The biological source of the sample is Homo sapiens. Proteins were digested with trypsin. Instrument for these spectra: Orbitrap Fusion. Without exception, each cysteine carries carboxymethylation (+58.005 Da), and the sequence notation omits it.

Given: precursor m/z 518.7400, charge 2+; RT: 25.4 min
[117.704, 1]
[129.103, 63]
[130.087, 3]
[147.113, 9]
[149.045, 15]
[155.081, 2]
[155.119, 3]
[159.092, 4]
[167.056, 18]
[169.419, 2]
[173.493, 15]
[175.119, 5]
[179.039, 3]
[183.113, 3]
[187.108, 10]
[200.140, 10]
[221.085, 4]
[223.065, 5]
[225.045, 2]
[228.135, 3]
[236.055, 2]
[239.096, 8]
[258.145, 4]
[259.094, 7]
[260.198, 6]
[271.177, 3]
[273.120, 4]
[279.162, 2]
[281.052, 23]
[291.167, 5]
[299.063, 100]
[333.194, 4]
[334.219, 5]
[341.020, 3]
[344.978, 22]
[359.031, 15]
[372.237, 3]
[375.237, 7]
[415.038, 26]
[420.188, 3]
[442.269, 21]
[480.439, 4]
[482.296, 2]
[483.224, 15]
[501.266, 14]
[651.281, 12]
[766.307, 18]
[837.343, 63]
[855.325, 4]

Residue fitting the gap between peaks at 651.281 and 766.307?
The gap comes to 115.026. The residue that fits is aspartate (D), residue mass 115.027.

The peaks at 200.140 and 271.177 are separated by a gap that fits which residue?
Gap 71.037: alanine (A), residue mass 71.037.

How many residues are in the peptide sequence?
It contains 9 residues.

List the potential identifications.
AKADCDISR
Assignment confidence: 0.99
Also possible: nothing close

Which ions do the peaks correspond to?
175.119  y1 +R
375.237  y3 +IS
651.281  y5 +CD
766.307  y6 +D
837.343  y7 +A
483.224  y8²⁺ +K
200.140  b2 +AK
271.177  b3 +A
183.113  b2-NH3

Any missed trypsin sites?
1 left uncut: after K2.

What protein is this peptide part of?
Myosin phosphatase Rho-interacting protein (MPRIP, Q6WCQ1), residues 953 to 961.

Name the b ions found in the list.
b2 and b3.